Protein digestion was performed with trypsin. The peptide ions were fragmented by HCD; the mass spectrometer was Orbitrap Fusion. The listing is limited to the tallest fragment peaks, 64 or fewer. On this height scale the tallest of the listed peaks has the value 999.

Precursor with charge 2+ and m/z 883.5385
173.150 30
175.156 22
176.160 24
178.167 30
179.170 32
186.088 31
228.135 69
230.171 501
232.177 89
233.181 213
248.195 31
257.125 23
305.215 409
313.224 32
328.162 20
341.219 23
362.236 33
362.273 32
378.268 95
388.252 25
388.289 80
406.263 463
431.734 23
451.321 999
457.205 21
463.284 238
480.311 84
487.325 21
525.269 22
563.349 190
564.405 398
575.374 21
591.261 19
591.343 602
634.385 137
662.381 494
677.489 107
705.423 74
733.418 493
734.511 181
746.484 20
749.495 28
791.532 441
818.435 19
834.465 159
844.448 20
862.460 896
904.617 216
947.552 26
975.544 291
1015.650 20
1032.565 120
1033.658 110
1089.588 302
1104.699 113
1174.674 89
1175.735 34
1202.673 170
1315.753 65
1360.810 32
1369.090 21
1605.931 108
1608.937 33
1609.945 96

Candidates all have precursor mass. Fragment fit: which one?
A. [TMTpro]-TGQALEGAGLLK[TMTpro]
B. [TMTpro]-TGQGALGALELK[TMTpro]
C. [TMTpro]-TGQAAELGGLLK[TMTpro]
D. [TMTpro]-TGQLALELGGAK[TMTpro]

C, peptide [TMTpro]-TGQAAELGGLLK[TMTpro].

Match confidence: 99%
Labelled peaks: 186.088: int(GQ) | 228.135: int(LGG) | 257.125: int(GQA) | 305.215: cleaved tag | 328.162: int(GQAA) | 341.219: int(LGGL) | 378.268: a1 | 406.263: b1 | 451.321: y1 | 463.284: b2 | 563.349: a3 | 564.405: y2 | 591.343: b3 | 634.385: a4 | 662.381: b4 | 677.489: y3 | 705.423: a5 | 733.418: b5 | 734.511: y4 | 791.532: y5 | 834.465: a6 | 844.448: b6-18 | 862.460: b6 | 904.617: y6 | 947.552: a7 | 975.544: b7 | 1015.650: y7-18 | 1032.565: b8 | 1033.658: y7 | 1089.588: b9 | 1104.699: y8 | 1174.674: a10 | 1175.735: y9 | 1202.673: b10 | 1315.753: b11 | 1360.810: y11